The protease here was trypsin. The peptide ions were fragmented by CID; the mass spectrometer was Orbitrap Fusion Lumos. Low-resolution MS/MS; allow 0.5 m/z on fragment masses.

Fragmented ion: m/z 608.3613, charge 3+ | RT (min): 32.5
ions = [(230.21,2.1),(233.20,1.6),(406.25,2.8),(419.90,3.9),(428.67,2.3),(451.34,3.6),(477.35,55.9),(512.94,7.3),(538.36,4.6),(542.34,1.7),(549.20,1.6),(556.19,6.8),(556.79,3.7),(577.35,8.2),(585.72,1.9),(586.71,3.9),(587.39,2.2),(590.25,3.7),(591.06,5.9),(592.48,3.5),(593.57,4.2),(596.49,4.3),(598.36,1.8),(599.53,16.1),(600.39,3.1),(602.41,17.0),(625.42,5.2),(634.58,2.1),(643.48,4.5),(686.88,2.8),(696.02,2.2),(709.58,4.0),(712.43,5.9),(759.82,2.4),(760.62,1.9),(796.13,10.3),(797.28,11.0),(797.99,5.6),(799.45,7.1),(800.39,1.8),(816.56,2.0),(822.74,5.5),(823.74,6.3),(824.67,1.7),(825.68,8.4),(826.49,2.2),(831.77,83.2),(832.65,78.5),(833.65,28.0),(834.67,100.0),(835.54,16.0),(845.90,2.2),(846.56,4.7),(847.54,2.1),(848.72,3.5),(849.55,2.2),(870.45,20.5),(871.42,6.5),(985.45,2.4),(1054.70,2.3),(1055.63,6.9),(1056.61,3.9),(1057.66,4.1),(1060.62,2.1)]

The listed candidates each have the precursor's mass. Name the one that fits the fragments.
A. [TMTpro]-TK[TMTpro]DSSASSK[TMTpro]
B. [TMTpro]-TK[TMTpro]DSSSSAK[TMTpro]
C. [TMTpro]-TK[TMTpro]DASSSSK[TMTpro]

Pick C, [TMTpro]-TK[TMTpro]DASSSSK[TMTpro].

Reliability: almost certain, 99%
Annotation: y_1 (451.34); y_2 (538.36); y_3 (625.42); y_4 (712.43); y_5 (799.45); y_6 (870.45); y_7 (985.45); y_8^2 (709.58); b_1 (406.25); b_3^2 (477.35); b_4^2 (512.94); b_7^2 (643.48); b_8^2 (686.88); precursor-H2O^3 (602.41); y_5 M+1 (800.39); y_6 M+1 (871.42)